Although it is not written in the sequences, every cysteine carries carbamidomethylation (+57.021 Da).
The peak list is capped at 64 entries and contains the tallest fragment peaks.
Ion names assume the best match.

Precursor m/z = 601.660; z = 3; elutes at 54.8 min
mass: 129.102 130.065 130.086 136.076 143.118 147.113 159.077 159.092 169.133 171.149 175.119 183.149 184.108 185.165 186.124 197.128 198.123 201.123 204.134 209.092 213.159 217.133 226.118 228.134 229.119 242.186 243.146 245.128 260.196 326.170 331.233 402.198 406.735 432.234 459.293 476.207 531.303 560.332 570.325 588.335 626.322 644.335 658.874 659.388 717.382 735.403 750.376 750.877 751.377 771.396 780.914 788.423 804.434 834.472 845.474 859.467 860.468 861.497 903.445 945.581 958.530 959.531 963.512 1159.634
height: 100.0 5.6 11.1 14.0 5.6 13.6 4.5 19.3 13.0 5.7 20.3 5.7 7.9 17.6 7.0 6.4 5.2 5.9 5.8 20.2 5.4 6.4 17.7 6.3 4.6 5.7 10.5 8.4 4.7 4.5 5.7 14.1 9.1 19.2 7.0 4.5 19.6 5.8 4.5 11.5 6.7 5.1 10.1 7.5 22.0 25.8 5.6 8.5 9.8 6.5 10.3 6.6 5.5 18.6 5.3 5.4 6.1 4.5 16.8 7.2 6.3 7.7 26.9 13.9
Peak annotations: 129.102 = y1-H2O | 130.086 = y1-NH3 | 147.113 = y1 | 226.118 = b2-NH3 | 242.186 = y2-H2O | 243.146 = b2 | 260.196 = y2 | 326.170 = internal PVE | 331.233 = y3 | 402.198 = internal TGKD | 459.293 = y4 | 570.325 = y5-H2O | 588.335 = y5 | 626.322 = b6-H2O | 644.335 = b6 | 735.403 = y6 | 780.914 = y14 2+ | 834.472 = y7 | 963.512 = y8 | 1159.634 = y10
Best candidate: NKTGKDPVEVFEQALK
Est. probability: 0.99
Calculated mass: 1801.9574 Da; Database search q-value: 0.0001; Observed mass: 1801.958 Da

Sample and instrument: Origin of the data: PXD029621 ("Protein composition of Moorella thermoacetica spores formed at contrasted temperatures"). Derived from Moorella thermoacetica ATCC 39073. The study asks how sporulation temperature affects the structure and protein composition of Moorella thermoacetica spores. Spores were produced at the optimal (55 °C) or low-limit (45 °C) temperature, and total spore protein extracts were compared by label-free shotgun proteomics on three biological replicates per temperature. Digest: trypsin. Fragmentation was carried out by HCD, with Exactive Plus as the instrument.